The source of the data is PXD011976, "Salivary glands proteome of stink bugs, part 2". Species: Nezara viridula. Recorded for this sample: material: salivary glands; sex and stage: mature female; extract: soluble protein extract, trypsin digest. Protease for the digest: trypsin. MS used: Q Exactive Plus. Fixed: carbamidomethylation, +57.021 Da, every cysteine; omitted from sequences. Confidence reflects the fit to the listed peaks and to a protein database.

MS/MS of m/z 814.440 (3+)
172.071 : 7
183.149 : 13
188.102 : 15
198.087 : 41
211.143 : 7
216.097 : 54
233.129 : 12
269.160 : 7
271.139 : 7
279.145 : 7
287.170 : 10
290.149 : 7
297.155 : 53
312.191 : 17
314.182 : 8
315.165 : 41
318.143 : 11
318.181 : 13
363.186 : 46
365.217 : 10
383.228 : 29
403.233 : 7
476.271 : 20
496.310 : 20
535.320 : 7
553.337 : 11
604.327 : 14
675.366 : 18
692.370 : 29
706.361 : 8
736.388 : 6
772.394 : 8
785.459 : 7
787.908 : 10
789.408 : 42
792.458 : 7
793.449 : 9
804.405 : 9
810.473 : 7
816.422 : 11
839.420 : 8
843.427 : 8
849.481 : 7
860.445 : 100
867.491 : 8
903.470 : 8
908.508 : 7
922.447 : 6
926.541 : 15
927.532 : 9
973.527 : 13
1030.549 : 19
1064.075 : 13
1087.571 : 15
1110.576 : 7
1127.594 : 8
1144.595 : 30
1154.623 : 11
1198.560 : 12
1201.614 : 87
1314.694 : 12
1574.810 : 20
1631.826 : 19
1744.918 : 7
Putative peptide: NTVPITALGPYLGGGGIANAQISEK - 99%
Formula: C108H177N29O35 | Intensity explained: 78% | Bond coverage: 17 of 24 | Organism: Nezara viridula | Neutral mass: 2440.298 Da | Order taken from the database: N1-T2, P4-A7, P10-Y11, S23-K25
Peaks accounted for: 172.071 -> GGG internal | 183.149 -> PI-CO internal | 188.102 -> a2+ | 198.087 -> b2-H2O+ | 211.143 -> PI internal | 216.097 -> b2+ | 287.170 -> a3+ | 297.155 -> b3-H2O+ | 312.191 -> PIT internal | 315.165 -> b3+ | 318.143 -> GPY internal | 363.186 -> y3+ | 383.228 -> PITA internal | 476.271 -> y4+ | 496.310 -> PITAL internal | 604.327 -> y5+ | 675.366 -> y6+ | 787.908 -> y16++ | 789.408 -> y7+ | 792.458 -> b8-H2O+ | 793.449 -> b8-NH3+ | 810.473 -> b8+ | 816.422 -> y17++ | 843.427 -> y8-NH3+ | 849.481 -> b9-H2O+ | 860.445 -> y8+ | 867.491 -> b9+ | 973.527 -> y9+ | 1030.549 -> y10+ | 1064.075 -> y22++ | 1087.571 -> y11+ | 1110.576 -> b11-NH3+ | 1144.595 -> y12+ | 1201.614 -> y13+ | 1314.694 -> y14+ | 1574.810 -> y16+ | 1631.826 -> y17+ | 1744.918 -> y18+